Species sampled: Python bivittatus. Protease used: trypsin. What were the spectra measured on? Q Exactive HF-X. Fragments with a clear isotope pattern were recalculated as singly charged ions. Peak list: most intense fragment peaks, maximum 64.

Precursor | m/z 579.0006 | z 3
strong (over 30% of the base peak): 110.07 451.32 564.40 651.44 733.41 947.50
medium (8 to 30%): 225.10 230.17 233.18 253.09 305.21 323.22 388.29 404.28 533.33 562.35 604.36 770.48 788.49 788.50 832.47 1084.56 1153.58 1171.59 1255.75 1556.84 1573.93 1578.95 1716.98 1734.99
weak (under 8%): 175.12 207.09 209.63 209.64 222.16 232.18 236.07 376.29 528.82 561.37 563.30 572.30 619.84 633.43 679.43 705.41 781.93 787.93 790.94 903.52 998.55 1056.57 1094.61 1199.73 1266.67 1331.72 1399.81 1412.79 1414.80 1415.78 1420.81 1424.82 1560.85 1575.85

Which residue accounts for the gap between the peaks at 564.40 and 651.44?
Peak-to-peak difference 87.04; matches serine (S), residue mass 87.03.

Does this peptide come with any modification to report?
Yes. Present: a TMTpro tag on the N-terminus and a TMTpro tag on K10.

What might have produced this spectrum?
(tmtpro)-VEAEVDHSIK(tmtpro)
Confidence in the match: firm, 99%

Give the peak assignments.
110.07: imm(H) | 947.50: b_6 | 451.32: y_1 | 651.44: y_3 | 733.41: b_4 | 564.40: y_2 | 1084.56: b_7 | 604.36: b_3 | 305.21: tag ion | 1153.58: b_8-H2O | 533.33: b_2 | 404.28: b_1 | 1171.59: b_8 | 1734.99: prec | 225.10: internal HS | 832.47: b_5 | 253.09: internal DH | 788.49: y_4 | 770.48: y_4-H2O | 1056.57: a_7 | 903.52: y_5 | 376.29: a_1 | 705.41: a_4 | 1266.67: b_9-H2O | 1331.72: y_9 | 633.43: y_3-H2O | 207.09: internal HS-H2O

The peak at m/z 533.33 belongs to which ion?
Ion: b_2. m/z: 533.33. Corresponds to the first 2 residues (VE), charge 1+.

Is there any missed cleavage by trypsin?
No, none.

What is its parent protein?
Tetraspanin (TSPAN3, A0A9F3QSQ5), residues 110 to 119.

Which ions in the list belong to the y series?
y1, y2, y3, y4, y5 and y9.